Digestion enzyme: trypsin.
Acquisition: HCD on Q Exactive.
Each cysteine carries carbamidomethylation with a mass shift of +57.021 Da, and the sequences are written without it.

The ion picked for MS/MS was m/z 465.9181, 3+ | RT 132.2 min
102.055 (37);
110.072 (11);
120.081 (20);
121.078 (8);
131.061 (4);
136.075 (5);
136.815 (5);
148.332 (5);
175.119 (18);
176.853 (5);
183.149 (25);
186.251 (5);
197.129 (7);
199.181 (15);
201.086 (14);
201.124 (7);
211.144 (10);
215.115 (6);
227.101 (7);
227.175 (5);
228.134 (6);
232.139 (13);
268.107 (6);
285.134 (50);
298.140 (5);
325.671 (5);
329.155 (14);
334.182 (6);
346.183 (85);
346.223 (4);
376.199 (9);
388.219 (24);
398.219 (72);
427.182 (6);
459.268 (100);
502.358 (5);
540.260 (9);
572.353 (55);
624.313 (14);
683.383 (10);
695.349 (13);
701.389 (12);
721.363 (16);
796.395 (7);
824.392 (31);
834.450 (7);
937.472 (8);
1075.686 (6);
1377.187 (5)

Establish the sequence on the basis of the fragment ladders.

Precursor m/z 465.9181 at 3+ works out to 1394.732 Da neutral mass.

Beginning at water plus a proton (19.018), read the y ions from the C-terminus:
y1 175.119: +156.101 = R
y2 232.139: +57.020 = G
y3 346.183: +114.044 = N
y4 459.268: +113.085 = L/I
y5 572.353: +113.085 = L/I
y6 701.389: +129.036 = E
Subtract the last y ion from the whole peptide (MH+): 694.35 = a gap, not read here

b series read N-terminus first; origin at a proton (1.007):
b2 285.134: +284.127 = a gap that could be F + H
b3 398.219: +113.085 = L/I
b5 624.313: +226.094 = a gap that could be E + P
b6 695.349: +71.036 = A
b7 824.392: +129.043 = E
b8 937.472: +113.080 = L/I

So far the sequence reads [284.127]L[226.094]AELLNGR, with masses in place of the unread parts. Read L as L or I.

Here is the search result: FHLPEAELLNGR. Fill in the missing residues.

- FH: calculated 284.127, observed 284.127
- PE: calculated 226.095, observed 226.094
Whole peptide: calculated 1394.731 Da, measured 1394.732.

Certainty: very strong
Assignments: {"y1": 175.119, "y2": 232.139, "y3": 346.183, "y4": 459.268, "y5": 572.353, "y6": 701.389, "b2": 285.134, "b3": 398.219, "b5": 624.313, "b6": 695.349, "b7": 824.392, "b8": 937.472, "y2-NH3": 215.115, "y3-NH3": 329.155, "y6-H2O": 683.383, "a7": 796.395, "int(LP-CO)": 183.149, "int(LL-CO)": 199.181, "int(EA)": 201.086, "int(LP)": 211.144, "int(PE)": 227.101, "int(LL)": 227.175, "int(LN)": 228.134, "int(PEA)": 298.140, "int(PEAE)": 427.182, "immonium E": 102.055, "immonium H": 110.072, "immonium F": 120.081}